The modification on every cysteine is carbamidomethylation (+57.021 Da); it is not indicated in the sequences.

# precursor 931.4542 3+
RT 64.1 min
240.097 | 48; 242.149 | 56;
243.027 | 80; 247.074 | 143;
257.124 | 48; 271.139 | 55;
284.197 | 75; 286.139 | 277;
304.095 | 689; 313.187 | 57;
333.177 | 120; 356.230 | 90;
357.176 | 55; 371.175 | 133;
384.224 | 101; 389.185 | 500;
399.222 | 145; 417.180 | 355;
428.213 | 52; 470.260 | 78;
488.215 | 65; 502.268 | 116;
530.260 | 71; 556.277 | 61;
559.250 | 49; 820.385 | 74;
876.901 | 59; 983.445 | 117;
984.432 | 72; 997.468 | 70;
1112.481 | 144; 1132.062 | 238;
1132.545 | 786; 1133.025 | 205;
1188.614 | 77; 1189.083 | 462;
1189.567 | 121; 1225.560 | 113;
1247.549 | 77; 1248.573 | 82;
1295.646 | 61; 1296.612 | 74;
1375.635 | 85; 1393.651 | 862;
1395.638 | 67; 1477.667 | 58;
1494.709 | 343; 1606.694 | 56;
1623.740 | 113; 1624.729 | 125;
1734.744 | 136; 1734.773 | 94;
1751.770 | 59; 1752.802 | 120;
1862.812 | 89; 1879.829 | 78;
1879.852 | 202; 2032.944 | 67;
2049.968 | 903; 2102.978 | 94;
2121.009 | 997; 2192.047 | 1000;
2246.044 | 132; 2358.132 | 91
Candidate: MDGLIAAAGIQQETPALEYSREDADK (0.99)
Mods: none
Formula: C118H190N32O44S
Monoisotopic mass: 2791.3334 Da
Matched intensity: 71%
Backbone bonds with an ion: 17 of 25
From protein: Uncharacterized protein (SMACR_04992, A0A8S8ZZE8)
Location: 171-196
Protein's organism: Sordaria macrospora
Precursor neutral mass: 2791.341 Da
Identified fragments:
mz,ion
2192.05,y20
2121.01,y19
2049.97,y18
1393.65,y12
304.10,b3
389.19,a4
417.18,b4
1494.71,y13
286.14,internal DGL
1132.06,y21 2+
1879.85,y16
399.22,internal DGLI
1112.48,y9
247.07,b2
2246.04,y21-NH3
333.18,y3
983.45,y8
502.27,a5
1623.74,y14
1225.56,y10
2102.98,y19-H2O
1734.77,y15-NH3
2358.13,y22-H2O
1862.81,y16-NH3
1375.64,y12-H2O
284.20,internal GLI
820.39,y7
1296.61,y11
530.26,b5
2032.94,y18-NH3
1477.67,y13-NH3
313.19,internal AAGI
242.15,internal IQ
1606.69,y14-NH3
271.14,internal AAAG
257.12,internal QQ

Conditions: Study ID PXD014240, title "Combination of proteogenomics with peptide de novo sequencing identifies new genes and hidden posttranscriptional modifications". The sample comes from Sordaria macrospora. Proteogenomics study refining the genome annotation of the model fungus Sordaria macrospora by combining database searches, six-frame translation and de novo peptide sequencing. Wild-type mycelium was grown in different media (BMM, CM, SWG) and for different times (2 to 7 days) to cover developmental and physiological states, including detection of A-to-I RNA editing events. Sample conditions: strain: R19027 (wild type); genotype: wild type; genome: PRJNA391581; material: mycelium; time: 7 days; medium: BMM liquid medium; method: trypsin digestion, pH 8. The digest was prepared with trypsin.